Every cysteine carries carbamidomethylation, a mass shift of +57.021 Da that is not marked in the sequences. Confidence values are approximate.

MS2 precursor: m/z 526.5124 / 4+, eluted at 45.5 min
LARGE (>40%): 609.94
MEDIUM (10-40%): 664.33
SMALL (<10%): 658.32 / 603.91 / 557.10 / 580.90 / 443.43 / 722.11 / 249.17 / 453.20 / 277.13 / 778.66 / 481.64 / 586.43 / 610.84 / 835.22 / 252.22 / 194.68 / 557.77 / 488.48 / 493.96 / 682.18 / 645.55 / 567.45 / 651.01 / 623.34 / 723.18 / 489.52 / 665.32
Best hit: IYSALIDGHCEILDN[+0.9840]GRR (0.95)
Formula: C89H143N27O30S
Calculated monoisotopic mass: 2102.0215 Da
Mass error: -0.5 ppm
Share of listed intensity explained: 88%
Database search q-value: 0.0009
Neutral mass: 2102.020 Da
Labelled peaks:
  194.68 y3 2+
  252.22 y4 2+
  443.43 y11 3+
  722.11 y12 2+
  481.64 y12 3+
  778.66 y13 2+
  835.22 y14 2+
  580.90 y15 3+
  609.94 y16 3+
  277.13 b2
  603.91 y16-H2O 3+
  249.17 a2
  557.10 y14 3+ or b10-H2O 2+
  658.32 y17-H2O 3+ or y17-NH3 3+
  664.33 y11 2+ or y17 3+

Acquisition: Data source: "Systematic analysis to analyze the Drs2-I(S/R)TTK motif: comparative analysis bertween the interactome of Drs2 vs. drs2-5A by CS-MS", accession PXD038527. Sample origin: Saccharomyces cerevisiae. Recorded for this sample: material: cells; treatment: DSSO crosslinking 2.5 mM; extract: GFP-Trap pull-down. The proteins had been digested by trypsin. The mass spectrometer used was LTQ Orbitrap Velos, with CID as the fragmentation method. MS2 resolution: low (0.5 m/z tolerance).